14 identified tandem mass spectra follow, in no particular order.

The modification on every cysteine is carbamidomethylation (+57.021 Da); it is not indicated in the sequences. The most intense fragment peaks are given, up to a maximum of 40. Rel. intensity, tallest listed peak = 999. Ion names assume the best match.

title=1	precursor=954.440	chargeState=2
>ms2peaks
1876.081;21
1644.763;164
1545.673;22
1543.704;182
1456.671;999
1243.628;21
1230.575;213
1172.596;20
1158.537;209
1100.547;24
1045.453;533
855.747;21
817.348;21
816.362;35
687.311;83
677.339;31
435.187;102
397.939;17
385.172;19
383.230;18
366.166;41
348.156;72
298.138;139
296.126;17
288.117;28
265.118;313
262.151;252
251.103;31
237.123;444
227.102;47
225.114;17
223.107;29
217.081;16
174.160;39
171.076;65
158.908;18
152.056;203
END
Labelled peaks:
mz,ion
262.151,y2
687.311,y5
816.362,y6
1045.453,y8
1158.537,y9
265.118,b2
366.166,b3
348.156,b3-H2O
435.187,b4-H2O
237.123,a2
227.102,internal-PE
298.138,internal-PEA
385.172,internal-SPEA
Call: TYTSPEAITQEFYDSR
Posterior probability: 0.90
Mods: none
Order taken from the database: T1-Y2, S4-A7, T9-Q10, F12-D14, S15-R16

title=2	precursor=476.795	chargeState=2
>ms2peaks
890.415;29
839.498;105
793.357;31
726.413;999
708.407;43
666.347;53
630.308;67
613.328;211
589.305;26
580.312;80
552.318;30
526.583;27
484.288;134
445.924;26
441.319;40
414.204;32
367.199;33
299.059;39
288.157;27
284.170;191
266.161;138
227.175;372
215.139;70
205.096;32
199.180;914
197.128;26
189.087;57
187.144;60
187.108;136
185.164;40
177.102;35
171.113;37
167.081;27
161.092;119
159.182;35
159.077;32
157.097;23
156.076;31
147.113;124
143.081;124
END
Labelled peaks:
mz,ion
147.113,y1
284.170,y2
484.288,y4
613.328,y5
726.413,y6
839.498,y7
227.175,b2
266.161,y2-H2O
708.407,y6-H2O
199.180,a2
Call: LLLESLHK
Posterior probability: 0.99
Mods: none
Order taken from the database: S5-L6

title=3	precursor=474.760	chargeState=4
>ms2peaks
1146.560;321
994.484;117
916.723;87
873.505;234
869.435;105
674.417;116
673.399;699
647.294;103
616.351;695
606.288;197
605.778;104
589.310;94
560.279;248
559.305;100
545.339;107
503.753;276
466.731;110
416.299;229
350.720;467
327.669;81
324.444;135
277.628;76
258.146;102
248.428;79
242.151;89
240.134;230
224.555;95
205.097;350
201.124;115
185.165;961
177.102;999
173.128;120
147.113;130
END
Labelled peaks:
mz,ion
147.113,y1
416.299,y3
545.339,y4
673.399,y5
873.505,y7
242.151,b2
Call: IQLTHDDSITVQELRK
Posterior probability: 0.90
Mods: none
Order taken from the database: I1-Q2, L3-I9, T10-V11, L14-R15

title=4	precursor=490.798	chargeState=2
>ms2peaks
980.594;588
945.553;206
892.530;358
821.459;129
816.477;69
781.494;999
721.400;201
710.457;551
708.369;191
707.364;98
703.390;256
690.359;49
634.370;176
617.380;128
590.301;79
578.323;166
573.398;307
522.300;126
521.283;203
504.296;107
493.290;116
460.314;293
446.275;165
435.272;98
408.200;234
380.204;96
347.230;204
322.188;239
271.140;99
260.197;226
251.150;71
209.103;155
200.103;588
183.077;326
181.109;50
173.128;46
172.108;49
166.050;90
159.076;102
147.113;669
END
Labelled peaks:
mz,ion
147.113,y1
260.197,y2
347.230,y3
460.314,y4
573.398,y5
710.457,y6
781.494,y7
200.103,b2
271.140,b3
408.200,b4
521.283,b5
634.370,b6
721.400,b7
892.530,y8-NH3
446.275,y8-H2O^2
183.077,b2-NH3
703.390,b7-H2O
816.477,b8-H2O
172.108,a2
380.204,a4
493.290,a5
980.594,parent
181.109,internal-AH-CO
209.103,internal-AH
251.150,internal-HI
322.188,internal-AHI
435.272,internal-AHIL
Call: AQAHILSIK
Posterior probability: 0.99
Mods: none
Order taken from the database: A1-Q2

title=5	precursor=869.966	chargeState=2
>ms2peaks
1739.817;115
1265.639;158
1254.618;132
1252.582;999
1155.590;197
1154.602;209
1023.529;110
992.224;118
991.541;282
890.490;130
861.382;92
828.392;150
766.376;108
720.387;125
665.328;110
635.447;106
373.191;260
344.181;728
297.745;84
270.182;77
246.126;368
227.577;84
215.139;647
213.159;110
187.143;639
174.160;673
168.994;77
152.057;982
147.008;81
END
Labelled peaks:
mz,ion
720.387,y7
890.490,y9
991.541,y10
1154.602,y11
215.139,b2
344.181,b3
1265.639,y12-NH3
187.143,a2
Call: TIEIQYTGLASNSTLK
Posterior probability: 0.90
Mods: none
Order taken from the database: T1-I2, I4-Q5, G8-L9, A10-K16

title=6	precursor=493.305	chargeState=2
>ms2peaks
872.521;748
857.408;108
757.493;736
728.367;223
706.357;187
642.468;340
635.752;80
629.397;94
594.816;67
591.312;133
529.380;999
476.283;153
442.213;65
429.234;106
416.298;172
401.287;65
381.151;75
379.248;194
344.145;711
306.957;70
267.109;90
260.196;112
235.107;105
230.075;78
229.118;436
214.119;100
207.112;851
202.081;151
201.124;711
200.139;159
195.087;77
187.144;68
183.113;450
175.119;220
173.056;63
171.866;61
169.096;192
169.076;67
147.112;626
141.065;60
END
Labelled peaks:
mz,ion
147.112,y1
416.298,y3
529.380,y4
642.468,y5
757.493,y6
379.248,y6^2
872.521,y7
229.118,b2
344.145,b3
201.124,a2
Call: LDDILIRK
Posterior probability: 0.99
Mods: none
Order taken from the database: I6-R7

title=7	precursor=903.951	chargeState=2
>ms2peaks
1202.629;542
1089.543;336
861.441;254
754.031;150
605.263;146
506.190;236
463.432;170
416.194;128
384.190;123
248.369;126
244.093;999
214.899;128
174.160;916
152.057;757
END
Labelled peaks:
mz,ion
861.441,y7
1089.543,y9
1202.629,y10
244.093,b2
506.190,b4
605.263,b5
Call: DQFDVIDLTDNDIRK
Posterior probability: 0.90
Mods: none
Order taken from the database: D1-Q2, F3-D4, D7-L8, T9-K15

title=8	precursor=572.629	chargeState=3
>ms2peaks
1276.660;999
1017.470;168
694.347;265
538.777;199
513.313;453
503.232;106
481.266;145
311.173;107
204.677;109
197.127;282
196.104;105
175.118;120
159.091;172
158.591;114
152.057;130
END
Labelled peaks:
mz,ion
175.118,y1
513.313,y4
481.266,y7^2
538.777,y8^2
1276.660,y10
694.347,y11-NH3^2
197.127,a2
Call: (-17.03)-QLSQSLDREYPQIR
Posterior probability: 0.90
Mods: cyclisation to pyroglutamate on the N-terminus
Order taken from the database: Q1-Q4, S5-L6, R8-Y10, P11-I13

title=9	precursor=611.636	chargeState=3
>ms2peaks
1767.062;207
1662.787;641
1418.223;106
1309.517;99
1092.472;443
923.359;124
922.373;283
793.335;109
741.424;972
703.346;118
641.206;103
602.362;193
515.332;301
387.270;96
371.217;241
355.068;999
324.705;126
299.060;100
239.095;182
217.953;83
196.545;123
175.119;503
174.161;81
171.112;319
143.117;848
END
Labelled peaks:
mz,ion
175.119,y1
387.270,y3
515.332,y4
741.424,y6
371.217,y6^2
703.346,y11^2
1662.787,y13
171.112,b2
1092.472,b9
143.117,a2
Call: GLEQFRDMDPEQVLR
Posterior probability: 0.90
Mods: none
Order taken from the database: G1-L2, E3-Q4, F5-D9, P10-E11, V13-L14

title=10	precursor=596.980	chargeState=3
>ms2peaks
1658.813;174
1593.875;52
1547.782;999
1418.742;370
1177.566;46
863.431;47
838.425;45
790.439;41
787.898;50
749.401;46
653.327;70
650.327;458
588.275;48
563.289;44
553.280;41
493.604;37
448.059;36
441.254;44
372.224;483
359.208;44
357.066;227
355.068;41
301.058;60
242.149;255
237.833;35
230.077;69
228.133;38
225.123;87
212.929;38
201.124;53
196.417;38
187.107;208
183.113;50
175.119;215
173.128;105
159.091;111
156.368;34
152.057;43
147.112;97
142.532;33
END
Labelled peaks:
mz,ion
147.112,y1
372.224,y4
653.327,y12^2
1418.742,y13
1547.782,y14
838.425,y15^2
242.149,b2
201.124,y2-NH3
1658.813,y15-NH3
225.123,b2-NH3
Call: LQELVNRGDTQYPGAK
Posterior probability: 0.90
Mods: none
Order taken from the database: V5-Y12, P13-A15

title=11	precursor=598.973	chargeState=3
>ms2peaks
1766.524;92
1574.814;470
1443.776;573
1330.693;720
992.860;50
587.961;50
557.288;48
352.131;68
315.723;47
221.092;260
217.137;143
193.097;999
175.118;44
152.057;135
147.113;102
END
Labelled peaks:
mz,ion
147.113,y1
1330.693,y11
1443.776,y12
1574.814,y13
221.092,b2
352.131,b3
193.097,a2
Call: GYMLLDRENNVETLK
Posterior probability: 0.90
Mods: none
Order taken from the database: G1-Y2, L5-L14

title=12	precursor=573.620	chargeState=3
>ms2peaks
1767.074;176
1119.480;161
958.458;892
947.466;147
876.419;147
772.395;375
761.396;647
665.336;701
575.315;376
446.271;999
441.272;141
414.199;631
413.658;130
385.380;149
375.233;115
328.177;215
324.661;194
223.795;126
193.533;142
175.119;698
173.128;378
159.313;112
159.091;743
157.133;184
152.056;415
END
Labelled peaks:
mz,ion
175.119,y1
375.233,y3
446.271,y4
575.315,y5
761.396,y6
876.419,y7
947.466,y8
772.395,b7
958.458,b9
159.091,immonium W
Call: RLDNTTAADWEASLR
Posterior probability: 0.99
Mods: none
Order taken from the database: R1-A7, S13-L14

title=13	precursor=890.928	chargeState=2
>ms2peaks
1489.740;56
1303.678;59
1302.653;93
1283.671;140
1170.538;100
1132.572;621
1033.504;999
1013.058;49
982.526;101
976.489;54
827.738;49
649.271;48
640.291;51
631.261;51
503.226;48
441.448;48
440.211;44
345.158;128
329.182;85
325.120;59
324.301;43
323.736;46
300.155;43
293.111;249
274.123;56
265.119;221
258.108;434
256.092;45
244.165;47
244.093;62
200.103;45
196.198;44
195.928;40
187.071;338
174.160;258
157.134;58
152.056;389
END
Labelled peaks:
mz,ion
976.489,y8
1033.504,y9
1132.572,y10
1302.653,y12
293.111,b2
649.271,b6
631.261,b6-H2O
265.119,a2
187.071,internal-EG
244.093,internal-GEG
300.155,internal-EGL
Call: YEGEGLVGSEELEELK
Posterior probability: 0.90
Mods: none
Order taken from the database: Y1-E2, G3-E4, G5-L6, S9-K16

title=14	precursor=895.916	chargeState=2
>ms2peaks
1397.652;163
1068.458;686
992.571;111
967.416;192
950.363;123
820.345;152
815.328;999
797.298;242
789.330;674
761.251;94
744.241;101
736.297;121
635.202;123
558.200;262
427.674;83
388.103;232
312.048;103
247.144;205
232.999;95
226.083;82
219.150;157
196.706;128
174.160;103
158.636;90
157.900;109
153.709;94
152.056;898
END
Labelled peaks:
mz,ion
820.345,y7
967.416,y8
1068.458,y9
247.144,b2
219.150,a2
Call: FVFTDITFDATDQDR
Posterior probability: 0.90
Mods: none
Order taken from the database: F1-V2, F3-I6, D9-R15

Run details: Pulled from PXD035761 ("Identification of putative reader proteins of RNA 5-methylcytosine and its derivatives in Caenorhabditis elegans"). Taxonomy: Caenorhabditis elegans. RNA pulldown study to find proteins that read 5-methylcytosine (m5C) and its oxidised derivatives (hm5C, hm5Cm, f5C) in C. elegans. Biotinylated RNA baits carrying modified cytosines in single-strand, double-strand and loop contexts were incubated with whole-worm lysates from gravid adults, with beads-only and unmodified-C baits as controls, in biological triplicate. The digesting enzyme was trypsin. Run on Q Exactive. Peaks come from MaxQuant's processed lists, in which most multiply charged fragments are given as 1+.